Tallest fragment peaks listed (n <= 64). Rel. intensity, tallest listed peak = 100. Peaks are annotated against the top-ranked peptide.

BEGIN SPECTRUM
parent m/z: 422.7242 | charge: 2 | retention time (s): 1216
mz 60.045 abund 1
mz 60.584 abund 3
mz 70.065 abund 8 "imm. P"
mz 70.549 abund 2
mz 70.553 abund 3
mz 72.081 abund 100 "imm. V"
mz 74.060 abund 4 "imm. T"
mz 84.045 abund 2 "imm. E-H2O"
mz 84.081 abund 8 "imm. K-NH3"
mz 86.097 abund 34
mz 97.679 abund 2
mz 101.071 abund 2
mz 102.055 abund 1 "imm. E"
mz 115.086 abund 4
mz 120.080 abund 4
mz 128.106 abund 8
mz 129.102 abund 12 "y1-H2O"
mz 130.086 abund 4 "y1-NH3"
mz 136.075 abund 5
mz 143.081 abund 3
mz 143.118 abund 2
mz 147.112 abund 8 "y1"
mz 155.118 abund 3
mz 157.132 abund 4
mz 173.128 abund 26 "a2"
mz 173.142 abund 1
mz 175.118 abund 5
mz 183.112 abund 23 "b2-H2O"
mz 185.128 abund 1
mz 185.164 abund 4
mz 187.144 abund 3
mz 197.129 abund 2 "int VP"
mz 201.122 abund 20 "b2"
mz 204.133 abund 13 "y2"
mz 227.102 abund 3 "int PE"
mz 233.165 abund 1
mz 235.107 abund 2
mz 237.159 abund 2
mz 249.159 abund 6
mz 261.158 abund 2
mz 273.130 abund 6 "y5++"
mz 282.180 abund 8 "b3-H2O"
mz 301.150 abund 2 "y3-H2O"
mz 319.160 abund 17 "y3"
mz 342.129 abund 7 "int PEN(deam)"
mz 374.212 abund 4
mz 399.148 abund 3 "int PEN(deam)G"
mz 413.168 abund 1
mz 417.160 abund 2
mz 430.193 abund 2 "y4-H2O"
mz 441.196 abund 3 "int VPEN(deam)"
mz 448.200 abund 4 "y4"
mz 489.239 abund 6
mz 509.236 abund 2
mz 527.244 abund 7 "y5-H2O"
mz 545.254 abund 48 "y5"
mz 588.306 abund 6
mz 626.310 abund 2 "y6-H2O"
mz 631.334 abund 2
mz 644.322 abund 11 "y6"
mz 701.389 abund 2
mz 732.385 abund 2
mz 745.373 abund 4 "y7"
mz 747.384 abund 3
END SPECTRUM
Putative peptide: VTVPEN(deam)GK (99%)
Modifications: deamidation on N6; Calculated monoisotopic mass: 843.4338 Da; Error: +0.1 ppm; Share of listed intensity explained: 72%; Bond coverage: 7 of 7; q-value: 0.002

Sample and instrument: Cleavage enzyme: trypsin. For these measurements the instrument was Q Exactive Plus and fragmentation was done by HCD.